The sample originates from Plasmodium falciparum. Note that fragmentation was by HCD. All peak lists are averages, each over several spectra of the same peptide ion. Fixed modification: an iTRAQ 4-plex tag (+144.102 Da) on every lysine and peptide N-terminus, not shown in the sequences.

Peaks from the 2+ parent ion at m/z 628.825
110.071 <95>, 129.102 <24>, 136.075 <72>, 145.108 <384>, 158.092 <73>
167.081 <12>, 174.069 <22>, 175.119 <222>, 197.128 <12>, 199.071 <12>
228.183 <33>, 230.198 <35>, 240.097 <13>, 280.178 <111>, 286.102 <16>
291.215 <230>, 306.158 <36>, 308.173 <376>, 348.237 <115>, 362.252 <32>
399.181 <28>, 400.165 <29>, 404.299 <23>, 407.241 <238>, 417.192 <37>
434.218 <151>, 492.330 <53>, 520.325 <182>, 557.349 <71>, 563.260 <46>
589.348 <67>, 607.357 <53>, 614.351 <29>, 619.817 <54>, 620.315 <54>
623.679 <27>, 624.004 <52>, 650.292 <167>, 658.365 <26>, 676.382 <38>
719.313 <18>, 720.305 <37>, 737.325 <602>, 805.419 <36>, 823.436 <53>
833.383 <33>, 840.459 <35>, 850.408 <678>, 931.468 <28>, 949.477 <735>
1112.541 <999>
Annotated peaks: imm Y 136.075 | intact tag 145.108 | y1-NH3 158.092 | y1 175.119 | a1 280.178 | y2 306.158 | b1 308.173 | b2 407.241 | y3-NH3 417.192 | y3 434.218 | a3 492.330 | b3 520.325 | y4 563.260 | b4-H2O 589.348 | b4 607.357 | precursor-H2O(2+) 619.817 | precursor-NH3(2+) 620.315 | y5 650.292 | b5-H2O 676.382 | y6-H2O 719.313 | y6-NH3 720.305 | y6 737.325 | b6-H2O 805.419 | b6 823.436 | y7-NH3 833.383 | y7 850.408 | y8-H2O 931.468 | y8 949.477
ID: YVLSSEQMR
Conf.: 0.99
Modified residues: only the fixed ones
Calculated monoisotopic mass: 1255.6353 Da
Matched intensity: 70%